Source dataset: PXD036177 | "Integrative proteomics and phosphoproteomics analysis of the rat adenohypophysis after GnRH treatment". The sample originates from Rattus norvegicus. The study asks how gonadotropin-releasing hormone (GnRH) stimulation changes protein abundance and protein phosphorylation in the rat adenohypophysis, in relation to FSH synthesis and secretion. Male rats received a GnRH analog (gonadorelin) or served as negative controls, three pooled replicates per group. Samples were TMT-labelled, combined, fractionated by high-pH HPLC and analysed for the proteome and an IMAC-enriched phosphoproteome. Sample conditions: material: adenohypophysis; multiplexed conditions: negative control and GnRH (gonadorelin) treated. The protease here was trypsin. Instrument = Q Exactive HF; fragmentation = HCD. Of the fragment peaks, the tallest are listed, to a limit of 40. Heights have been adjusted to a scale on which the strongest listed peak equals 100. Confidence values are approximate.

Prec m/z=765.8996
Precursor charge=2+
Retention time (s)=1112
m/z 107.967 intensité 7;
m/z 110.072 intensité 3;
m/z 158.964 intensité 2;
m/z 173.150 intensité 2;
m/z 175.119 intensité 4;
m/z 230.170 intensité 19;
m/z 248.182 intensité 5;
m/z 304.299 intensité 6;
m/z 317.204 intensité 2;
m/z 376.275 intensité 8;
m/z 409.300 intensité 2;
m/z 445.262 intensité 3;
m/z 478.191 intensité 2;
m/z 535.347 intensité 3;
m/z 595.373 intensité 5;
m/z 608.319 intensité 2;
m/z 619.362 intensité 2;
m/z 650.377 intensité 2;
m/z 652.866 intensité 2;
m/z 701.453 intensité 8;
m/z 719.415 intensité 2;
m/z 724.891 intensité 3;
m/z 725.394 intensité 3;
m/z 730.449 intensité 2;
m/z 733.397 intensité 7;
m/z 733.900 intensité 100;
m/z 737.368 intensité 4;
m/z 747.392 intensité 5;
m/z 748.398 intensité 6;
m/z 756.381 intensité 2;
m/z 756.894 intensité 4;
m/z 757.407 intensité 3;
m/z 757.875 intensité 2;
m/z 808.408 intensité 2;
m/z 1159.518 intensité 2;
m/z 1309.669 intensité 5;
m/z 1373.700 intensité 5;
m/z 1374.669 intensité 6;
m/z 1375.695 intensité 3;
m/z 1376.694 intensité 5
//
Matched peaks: [(733.900, "precursor-64^2"), (230.170, "tag ion"), (376.275, "y1"), (737.368, "b4"), (756.894, "precursor-18^2"), (445.262, "b2"), (317.204, "b1"), (808.408, "b5"), (608.319, "b3")]
Possible peptides:
1. [TMT6plex]-SQYEAM[Oxidation]AEK[TMT6plex], 0.90
Error: +2.9 ppm
Explained intensity: 55%
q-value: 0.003
Residues whose order the peaks leave open: M6-E8